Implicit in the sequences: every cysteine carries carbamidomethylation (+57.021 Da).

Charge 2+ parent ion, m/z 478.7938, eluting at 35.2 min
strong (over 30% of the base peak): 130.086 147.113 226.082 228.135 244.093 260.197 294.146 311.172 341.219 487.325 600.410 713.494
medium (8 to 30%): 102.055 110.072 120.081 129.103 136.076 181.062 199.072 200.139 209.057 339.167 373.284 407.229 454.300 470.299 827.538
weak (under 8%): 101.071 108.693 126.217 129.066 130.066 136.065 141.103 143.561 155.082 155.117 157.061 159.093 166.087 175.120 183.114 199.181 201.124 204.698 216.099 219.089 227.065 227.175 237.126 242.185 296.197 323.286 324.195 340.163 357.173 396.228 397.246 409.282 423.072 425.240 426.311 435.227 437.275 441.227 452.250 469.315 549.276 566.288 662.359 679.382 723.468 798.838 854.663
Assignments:
147.113 → y1 +K
260.197 → y2 +I
373.284 → y3 +L
487.325 → y4 +N
600.410 → y5 +L
713.494 → y6 +I
827.538 → y7 +N
244.093 → b2 +EN
129.103 → y1-H2O
130.086 → y1-NH3
242.185 → y2-H2O
469.315 → y4-H2O
470.299 → y4-NH3
226.082 → b2-H2O
227.065 → b2-NH3
339.167 → b3-H2O
452.250 → b4-H2O
679.382 → b6-H2O
102.055 → a1
216.099 → a2
199.181 → int. IL-CO
200.139 → int. NI-CO
227.175 → int. IL
228.135 → int. NI
341.219 → int. NIL
Candidate: ENILNLIK
Probability correct: 98%
PTMs: none | Formula: C43H77N11O13 | Calculated monoisotopic mass: 955.5702 Da | Explained intensity: 67% | Cleavages seen: 7 of 7 | Neutral mass: 955.573 Da | Order not fixed by the main ion series: none

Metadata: Recorded for this sample: organism: Plasmodium falciparum; strain: NF54; extract: streptavidin pull-down of biotinylated proteins; method: nanoLC-MS/MS Orbitrap Exploris 480 DDA positive mode. Proteins were proteolysed with trypsin. How were the ions fragmented? By HCD.